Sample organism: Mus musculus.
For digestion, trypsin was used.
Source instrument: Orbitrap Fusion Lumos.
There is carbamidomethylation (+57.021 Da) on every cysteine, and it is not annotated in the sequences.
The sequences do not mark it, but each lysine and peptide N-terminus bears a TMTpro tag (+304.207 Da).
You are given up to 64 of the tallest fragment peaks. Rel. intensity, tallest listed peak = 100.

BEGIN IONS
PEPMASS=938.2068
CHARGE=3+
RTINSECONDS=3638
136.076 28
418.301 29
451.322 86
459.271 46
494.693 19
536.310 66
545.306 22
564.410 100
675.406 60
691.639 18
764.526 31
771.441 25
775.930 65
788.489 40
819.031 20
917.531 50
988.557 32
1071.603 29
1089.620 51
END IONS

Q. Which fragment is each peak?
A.
y1	451.32
y2	564.41
y4	764.53
b1	418.30
b3	675.41
b4	788.49
b5	917.53
b6	988.56
b7	1089.62
b7-18	1071.60
immonium Y	136.08

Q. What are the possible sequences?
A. IQELEATLYNALQQETVIK [99%]